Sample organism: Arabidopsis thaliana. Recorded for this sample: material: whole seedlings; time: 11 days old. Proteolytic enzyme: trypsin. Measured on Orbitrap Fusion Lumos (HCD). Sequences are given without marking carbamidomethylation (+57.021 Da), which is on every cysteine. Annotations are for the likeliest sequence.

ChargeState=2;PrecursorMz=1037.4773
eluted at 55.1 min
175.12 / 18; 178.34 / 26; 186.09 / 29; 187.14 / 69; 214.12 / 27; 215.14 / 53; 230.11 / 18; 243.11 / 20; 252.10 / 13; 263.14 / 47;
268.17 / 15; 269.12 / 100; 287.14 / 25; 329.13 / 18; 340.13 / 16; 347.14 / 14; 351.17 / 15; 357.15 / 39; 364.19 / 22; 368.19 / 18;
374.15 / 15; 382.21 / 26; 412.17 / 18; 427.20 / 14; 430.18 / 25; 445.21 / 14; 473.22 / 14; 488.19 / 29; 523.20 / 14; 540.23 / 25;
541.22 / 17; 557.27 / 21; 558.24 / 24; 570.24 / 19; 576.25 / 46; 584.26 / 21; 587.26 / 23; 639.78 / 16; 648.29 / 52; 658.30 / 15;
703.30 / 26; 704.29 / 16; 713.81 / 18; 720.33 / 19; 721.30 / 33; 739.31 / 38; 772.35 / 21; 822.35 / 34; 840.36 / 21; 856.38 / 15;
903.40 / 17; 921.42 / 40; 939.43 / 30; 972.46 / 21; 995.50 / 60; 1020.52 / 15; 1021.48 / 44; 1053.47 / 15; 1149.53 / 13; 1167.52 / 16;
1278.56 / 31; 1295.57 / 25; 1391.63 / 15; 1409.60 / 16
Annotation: y2 263.14, y3 364.19, y9 1021.48, b4 347.14, b6 576.25, b7 739.31, b8 840.36, b9 939.43, b10 1053.47, b11 1167.52, b12 1295.57, b4-H2O 329.13, b5-H2O 430.18, b6-H2O 558.24, b7-H2O 721.30, b8-H2O 822.35, b9-H2O 921.42, b13-NH3 1409.60, NAT-H2O internal 269.12, NAT internal 287.14, NNQ internal 357.15, NQM internal 374.15, NQMV internal 473.22, NNQM internal 488.19
Possible identities:
1. MGGTTQYTVNNQMVNATLM, firm, 99%
Elemental formula: C85H140N24O30S3
Calculated mass: 2072.9329 Da
Neutral mass: 2072.940 Da
Termini: one end was not made by the enzyme